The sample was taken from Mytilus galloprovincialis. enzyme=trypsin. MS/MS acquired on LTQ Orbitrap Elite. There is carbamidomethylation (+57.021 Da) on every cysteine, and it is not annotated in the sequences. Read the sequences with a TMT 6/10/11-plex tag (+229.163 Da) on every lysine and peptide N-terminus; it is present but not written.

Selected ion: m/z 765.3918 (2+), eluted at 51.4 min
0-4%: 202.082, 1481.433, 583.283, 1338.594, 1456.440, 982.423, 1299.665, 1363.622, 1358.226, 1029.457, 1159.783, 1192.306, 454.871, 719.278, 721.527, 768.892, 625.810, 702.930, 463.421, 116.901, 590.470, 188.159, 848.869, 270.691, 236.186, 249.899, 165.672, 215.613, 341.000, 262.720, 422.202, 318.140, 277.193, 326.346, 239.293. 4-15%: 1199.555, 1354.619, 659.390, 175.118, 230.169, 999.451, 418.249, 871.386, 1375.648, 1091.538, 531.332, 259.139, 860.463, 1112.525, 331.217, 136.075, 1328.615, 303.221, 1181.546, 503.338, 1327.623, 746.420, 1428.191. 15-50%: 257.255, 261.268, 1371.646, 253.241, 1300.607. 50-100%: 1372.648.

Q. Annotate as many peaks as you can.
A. {"y11": 1199.56, "b4": 659.39, "y1": 175.12, "intact tag": 230.17, "y9": 999.45, "b2": 418.25, "y8": 871.39, "b9": 1091.54, "b3": 531.33, "y2-NH3": 259.14, "b6": 860.46, "y10": 1112.53, "b1": 331.22, "immonium Y": 136.08, "a1": 303.22, "y11-H2O": 1181.55, "a3": 503.34, "b5": 746.42, "y5": 583.28, "y9-NH3": 982.42, "y3-NH3": 422.20}

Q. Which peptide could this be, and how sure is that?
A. TSIQSNSGSYTR
Assignment confidence: 99%